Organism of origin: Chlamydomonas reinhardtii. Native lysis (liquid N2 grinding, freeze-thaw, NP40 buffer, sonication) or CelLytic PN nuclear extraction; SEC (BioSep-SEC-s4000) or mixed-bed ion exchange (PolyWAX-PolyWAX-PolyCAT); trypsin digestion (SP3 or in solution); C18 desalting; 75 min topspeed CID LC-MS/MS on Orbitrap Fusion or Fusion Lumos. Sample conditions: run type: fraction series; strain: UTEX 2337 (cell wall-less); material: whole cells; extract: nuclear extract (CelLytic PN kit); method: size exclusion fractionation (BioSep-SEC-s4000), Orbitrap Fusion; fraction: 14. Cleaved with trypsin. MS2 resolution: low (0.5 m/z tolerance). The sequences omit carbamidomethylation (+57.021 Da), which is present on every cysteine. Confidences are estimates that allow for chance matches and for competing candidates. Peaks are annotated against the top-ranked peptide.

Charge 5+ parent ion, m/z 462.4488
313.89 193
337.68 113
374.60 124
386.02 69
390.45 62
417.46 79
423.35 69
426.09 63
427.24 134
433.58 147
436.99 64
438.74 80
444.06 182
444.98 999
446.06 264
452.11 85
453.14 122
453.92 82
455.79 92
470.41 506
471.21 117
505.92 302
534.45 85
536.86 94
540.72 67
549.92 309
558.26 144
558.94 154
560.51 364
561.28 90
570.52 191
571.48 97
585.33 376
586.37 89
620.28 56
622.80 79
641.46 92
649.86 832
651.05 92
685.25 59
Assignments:
470.41: y9 2+
505.92: y10 2+ +A
570.52: y11 2+ +E
423.35: y13 3+ +GA
549.92: b11 2+
585.33: b12 2+ +A
649.86: b13 2+ +E
685.25: b14 2+ +A
540.72: b11-H2O 2+
Top hit: KDEKPATAEAGAEAPAKAEAKPK (90%)
Backbone bonds with an ion: 5 of 22
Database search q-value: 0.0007
Observed mass: 2307.208 Da
Order not fixed by the main ion series: K1-A10, P15-K23